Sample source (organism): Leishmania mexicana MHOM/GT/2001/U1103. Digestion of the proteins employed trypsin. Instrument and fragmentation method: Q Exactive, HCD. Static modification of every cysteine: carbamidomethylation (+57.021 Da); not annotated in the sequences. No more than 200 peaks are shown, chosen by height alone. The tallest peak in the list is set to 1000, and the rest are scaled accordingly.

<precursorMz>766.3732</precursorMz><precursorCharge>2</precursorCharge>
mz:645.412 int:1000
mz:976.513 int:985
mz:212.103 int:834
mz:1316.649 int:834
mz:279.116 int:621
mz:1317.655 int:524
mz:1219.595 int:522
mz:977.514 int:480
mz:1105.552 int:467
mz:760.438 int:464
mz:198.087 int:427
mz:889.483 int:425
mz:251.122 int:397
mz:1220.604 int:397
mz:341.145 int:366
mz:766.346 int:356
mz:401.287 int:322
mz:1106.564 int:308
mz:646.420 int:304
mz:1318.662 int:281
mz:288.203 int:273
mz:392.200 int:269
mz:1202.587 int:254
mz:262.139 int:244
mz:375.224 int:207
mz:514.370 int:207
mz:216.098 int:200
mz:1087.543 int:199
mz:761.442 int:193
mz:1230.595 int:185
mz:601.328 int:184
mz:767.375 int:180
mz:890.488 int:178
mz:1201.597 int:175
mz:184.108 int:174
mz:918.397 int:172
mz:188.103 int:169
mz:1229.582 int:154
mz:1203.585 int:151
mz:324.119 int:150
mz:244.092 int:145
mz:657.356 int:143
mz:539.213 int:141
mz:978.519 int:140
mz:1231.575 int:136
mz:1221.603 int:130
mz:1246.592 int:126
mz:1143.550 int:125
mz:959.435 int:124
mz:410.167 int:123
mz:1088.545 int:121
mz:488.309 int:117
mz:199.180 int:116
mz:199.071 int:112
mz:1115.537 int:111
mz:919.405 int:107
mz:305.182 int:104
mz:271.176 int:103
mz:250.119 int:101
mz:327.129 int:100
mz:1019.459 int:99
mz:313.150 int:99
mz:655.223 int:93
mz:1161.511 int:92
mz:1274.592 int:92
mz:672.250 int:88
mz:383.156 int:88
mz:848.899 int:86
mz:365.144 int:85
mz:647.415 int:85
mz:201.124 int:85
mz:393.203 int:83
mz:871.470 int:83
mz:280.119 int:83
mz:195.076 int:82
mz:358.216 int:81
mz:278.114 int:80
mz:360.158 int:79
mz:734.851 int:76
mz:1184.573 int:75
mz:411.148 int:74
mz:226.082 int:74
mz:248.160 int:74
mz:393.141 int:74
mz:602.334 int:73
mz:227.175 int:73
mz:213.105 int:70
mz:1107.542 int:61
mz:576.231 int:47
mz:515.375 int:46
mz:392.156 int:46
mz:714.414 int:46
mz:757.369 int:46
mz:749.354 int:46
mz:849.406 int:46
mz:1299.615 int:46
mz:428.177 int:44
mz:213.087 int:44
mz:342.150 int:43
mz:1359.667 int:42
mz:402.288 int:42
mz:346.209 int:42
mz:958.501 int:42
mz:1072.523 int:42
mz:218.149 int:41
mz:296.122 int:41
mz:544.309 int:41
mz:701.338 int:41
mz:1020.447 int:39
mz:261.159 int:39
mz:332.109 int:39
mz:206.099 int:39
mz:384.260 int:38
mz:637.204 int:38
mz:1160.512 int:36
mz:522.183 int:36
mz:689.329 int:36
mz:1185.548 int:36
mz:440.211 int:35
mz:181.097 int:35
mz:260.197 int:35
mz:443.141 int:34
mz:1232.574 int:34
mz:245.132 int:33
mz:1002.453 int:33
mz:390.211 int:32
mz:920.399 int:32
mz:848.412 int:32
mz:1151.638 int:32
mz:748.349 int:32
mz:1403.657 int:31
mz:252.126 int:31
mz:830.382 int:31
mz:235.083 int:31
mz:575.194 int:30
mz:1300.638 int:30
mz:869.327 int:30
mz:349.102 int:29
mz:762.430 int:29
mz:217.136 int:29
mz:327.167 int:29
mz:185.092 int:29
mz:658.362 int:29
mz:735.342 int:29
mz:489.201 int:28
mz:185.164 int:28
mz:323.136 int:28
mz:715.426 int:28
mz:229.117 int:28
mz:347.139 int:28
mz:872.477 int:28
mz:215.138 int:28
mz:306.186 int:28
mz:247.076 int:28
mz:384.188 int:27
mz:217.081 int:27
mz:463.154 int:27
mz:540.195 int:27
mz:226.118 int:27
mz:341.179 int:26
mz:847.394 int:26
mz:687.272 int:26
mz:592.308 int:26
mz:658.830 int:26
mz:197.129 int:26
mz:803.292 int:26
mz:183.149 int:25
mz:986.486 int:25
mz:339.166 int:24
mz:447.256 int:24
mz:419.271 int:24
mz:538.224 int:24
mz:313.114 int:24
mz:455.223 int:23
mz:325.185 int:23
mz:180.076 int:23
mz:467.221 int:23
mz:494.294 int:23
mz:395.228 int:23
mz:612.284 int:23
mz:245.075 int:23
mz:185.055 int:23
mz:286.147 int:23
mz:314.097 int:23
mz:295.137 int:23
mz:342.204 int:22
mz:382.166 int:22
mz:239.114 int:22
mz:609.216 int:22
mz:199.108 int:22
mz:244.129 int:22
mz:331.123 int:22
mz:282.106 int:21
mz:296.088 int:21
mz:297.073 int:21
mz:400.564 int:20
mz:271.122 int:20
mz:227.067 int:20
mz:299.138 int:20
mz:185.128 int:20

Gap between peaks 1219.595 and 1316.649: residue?
Between the peaks lies a gap of 97.054, matching proline (P), for which the residue mass is 97.053.

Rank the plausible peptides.
QSPNESEDMLLIR, probability 0.99

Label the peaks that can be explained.
184.108 = internal PN-CO, 185.092 = internal SP, 188.103 = a2, 198.087 = b2-H2O, 199.071 = b2-NH3, 199.180 = internal LL-CO, 212.103 = internal PN, 213.105 = internal PN M+1, 216.098 = b2, 217.081 = internal ES, 217.136 = internal ML-CO, 226.082 = internal NE-H2O, 227.067 = internal ED-H2O, 227.175 = internal LL, 244.092 = internal NE, 245.075 = internal ED, 245.132 = internal ML, 247.076 = internal DM, 271.176 = y2-NH3, 288.203 = y2, 295.137 = b3-H2O, 296.122 = b3-NH3, 313.114 = internal NES-H2O, 313.150 = b3, 314.097 = internal SED-H2O, 323.136 = internal PNE-H2O, 331.123 = internal NES, 332.109 = internal SED, 341.145 = internal PNE, 342.150 = internal PNE M+1, 358.216 = internal MLL, 360.158 = internal DML, 384.260 = y3-NH3, 401.287 = y3, 402.288 = y3 M+1, 410.167 = b4-NH3, 428.177 = internal SPNE, 489.201 = internal EDML, 514.370 = y4, 515.375 = y4 M+1, 538.224 = b5-H2O, 539.213 = b5-NH3, 645.412 = y5, 646.420 = y5 M+1, 658.830 = y11++, 672.250 = internal PNESED, 757.369 = precursor-H2O++, 760.438 = y6, 761.442 = y6 M+1, 869.327 = b8-H2O, 871.470 = y7-H2O, 872.477 = y7-H2O M+1, 889.483 = y7, 890.488 = y7 M+1, 958.501 = y8-H2O, 976.513 = y8, 977.514 = y8 M+1, 978.519 = y8 M+2, 1087.543 = y9-H2O, 1088.545 = y9-H2O M+1, 1105.552 = y9, 1106.564 = y9 M+1, 1201.597 = y10-H2O, 1219.595 = y10, 1220.604 = y10 M+1, 1221.603 = y10 M+2, 1299.615 = y11-NH3, 1316.649 = y11, 1317.655 = y11 M+1, 1318.662 = y11 M+2